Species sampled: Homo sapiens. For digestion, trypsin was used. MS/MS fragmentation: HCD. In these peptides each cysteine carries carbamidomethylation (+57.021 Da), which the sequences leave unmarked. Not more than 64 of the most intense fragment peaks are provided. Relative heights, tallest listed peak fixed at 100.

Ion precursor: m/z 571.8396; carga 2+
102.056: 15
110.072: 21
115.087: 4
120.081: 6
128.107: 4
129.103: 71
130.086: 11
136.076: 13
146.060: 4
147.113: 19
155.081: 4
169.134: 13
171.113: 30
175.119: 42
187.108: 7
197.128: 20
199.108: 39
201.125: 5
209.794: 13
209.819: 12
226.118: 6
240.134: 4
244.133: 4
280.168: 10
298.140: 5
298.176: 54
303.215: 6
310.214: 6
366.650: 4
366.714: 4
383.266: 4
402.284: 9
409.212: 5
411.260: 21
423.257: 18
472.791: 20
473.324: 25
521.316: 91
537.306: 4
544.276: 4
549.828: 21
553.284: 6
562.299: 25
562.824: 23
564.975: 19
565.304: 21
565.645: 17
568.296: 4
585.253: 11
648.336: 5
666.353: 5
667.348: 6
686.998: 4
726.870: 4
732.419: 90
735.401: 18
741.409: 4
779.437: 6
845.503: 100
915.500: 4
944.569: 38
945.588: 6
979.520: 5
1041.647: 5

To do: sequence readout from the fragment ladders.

Charge 2+ and m/z 571.8396 put the neutral mass of the precursor at 1141.665 Da.

We read the y series from the C-terminus, starting from water plus a proton (19.018):
y1 175.119: +156.101 = R
y2 303.215: +128.096 = K
y3 402.284: +99.069 = V
y4 473.324: +71.040 = A
y6 732.419: +259.095 = maybe C(+57.02) + V, or M + Q; order not shown
y7 845.503: +113.084 = L/I
y8 944.569: +99.066 = V
Last y ion to MH+: 198.10 = maybe P + T; order not shown

b ions in order from the N-terminus, measured from a proton (1.007):
b2 199.108: +198.101 = maybe P + T; order not shown
b3 298.176: +99.068 = V
b4 411.260: +113.084 = L/I

The steps fix <gap 198.101>VL<gap 259.095>AVKR, where a mass stands for residues that they leave open. Each L may be isoleucine.

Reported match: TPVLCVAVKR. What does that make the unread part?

198.101: TP, 198.100 by calculation
259.095: C(cam)V, 259.099 by calculation
Its calculated mass is 1141.664 Da, and the precursor gives 1141.665.

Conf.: 0.99
Ions assigned:
175.119	y1+
303.215	y2+
402.284	y3+
473.324	y4+
732.419	y6+
366.714	y6++
845.503	y7+
423.257	y7++
944.569	y8+
472.791	y8++
521.316	y9++
199.108	b2+
298.176	b3+
411.260	b4+
280.168	b3-H2O+
553.284	b5-H2O+
171.113	a2+
383.266	a4+
169.134	internal PV-CO
197.128	internal PV
310.214	internal PVL